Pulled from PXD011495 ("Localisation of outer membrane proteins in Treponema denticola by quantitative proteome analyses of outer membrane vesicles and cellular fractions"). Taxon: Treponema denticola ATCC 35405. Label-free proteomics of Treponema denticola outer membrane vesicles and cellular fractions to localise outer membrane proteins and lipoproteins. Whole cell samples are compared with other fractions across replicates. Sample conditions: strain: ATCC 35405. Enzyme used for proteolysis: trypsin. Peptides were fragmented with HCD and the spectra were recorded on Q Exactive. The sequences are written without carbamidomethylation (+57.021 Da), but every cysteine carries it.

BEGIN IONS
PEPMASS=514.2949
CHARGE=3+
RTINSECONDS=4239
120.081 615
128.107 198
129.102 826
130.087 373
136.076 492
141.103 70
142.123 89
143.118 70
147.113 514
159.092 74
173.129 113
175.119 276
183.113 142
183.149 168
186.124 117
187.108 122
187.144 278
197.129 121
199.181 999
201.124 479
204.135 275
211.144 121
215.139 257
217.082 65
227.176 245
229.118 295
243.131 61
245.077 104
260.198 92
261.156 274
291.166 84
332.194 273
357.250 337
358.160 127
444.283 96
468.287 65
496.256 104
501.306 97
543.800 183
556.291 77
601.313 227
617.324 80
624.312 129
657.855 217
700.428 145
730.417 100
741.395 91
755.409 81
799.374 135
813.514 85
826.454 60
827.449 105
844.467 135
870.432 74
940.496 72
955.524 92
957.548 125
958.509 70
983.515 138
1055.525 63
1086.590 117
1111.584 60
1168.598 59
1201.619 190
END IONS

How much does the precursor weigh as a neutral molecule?
Neutral mass: 1539.863 Da; formula: (m/z − 1.00728) × 3.

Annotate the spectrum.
{"147.113": "y1 +K", "204.135": "y2 +G", "261.156": "y3 +G", "332.194": "y4 +A", "730.417": "y7 +RLE", "844.467": "y8 +N", "957.548": "y9 +L", "1086.590": "y10 +E", "543.800": "y10 2+", "1201.619": "y11 +D", "601.313": "y11 2+", "657.855": "y12 2+ +L", "227.176": "b2 +II", "129.102": "y1-H2O", "130.087": "y1-NH3", "186.124": "y2-H2O", "187.108": "y2-NH3", "826.454": "y8-H2O", "199.181": "a2", "358.160": "internal LDE"}

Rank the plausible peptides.
#1 IILDELNRLEAGGK | secure

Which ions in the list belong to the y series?
y1, y2, y3, y4, y7, y8, y9, y10, y11 and y12.

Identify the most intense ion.
That peak, m/z 199.181, is a2: the first 2 residues (II), charge 1+, minus CO.

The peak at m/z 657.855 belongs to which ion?
m/z 657.855 is y12 2+: the last 12 residues (LDELNRLEAGGK), charge 2+.